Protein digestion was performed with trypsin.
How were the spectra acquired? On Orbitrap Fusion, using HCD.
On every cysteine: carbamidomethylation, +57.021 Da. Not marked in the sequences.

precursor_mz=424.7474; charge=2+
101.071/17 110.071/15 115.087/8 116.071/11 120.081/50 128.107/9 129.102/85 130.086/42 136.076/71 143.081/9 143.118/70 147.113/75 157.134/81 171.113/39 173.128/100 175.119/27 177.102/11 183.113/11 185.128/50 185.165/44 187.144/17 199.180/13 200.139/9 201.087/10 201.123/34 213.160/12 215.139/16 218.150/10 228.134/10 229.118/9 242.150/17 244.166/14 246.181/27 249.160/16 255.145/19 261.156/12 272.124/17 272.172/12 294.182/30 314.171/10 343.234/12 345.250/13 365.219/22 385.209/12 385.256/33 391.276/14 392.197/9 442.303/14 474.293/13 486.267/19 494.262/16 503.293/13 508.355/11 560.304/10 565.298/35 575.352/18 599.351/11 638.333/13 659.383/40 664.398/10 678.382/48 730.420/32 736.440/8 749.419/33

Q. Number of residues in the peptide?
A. Number of residues: 8.

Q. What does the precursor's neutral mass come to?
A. From (m/z − 1.00728) × 2 we get 847.480 Da.

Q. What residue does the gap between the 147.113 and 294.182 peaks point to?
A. Gap of 147.069 observed, consistent with residue mass 147.068 for phenylalanine (F).

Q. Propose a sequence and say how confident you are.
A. VALAEAFK (very high)

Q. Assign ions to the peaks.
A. 120.081 imm F | 129.102 y1-H2O+ | 130.086 y1-NH3+ | 143.118 a2+ | 147.113 y1+ | 171.113 b2+ | 272.124 internal AEA | 294.182 y2+ | 314.171 internal LAE | 365.219 y3+ | 385.209 internal ALAE | 494.262 y4+ | 565.298 y5+ | 678.382 y6+ | 749.419 y7+

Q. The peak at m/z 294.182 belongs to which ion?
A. m/z 294.182 corresponds to y2+, i.e. the last 2 residues (FK), charge 1+.